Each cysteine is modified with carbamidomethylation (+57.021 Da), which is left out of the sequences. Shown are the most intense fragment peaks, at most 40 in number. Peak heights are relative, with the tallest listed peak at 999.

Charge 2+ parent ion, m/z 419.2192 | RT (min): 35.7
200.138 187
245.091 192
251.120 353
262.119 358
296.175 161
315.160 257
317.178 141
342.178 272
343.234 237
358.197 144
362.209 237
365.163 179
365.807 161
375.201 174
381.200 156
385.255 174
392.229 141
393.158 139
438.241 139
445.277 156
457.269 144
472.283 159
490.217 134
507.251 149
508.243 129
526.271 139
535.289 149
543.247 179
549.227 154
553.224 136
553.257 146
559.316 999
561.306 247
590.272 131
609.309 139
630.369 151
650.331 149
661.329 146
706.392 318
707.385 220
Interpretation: MFNLQGK
Probability correct: 95%
Error: +2.8 ppm
Matched intensity: 29%
Backbone bonds with an ion: 3 of 6
Order not fixed by the main ion series: L4-K7
Identified fragments: a2 at 251.120, a3 at 365.163, int(FNL) at 375.201, b3 at 393.158, y4 at 445.277, y5 at 559.316, y6 at 706.392

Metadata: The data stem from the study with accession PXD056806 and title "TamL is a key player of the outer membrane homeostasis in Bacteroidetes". The sample is from Flavobacterium johnsoniae. Experimental condition: medium: CYE medium. For digestion, trypsin was used. Measured on timsTOF Pro.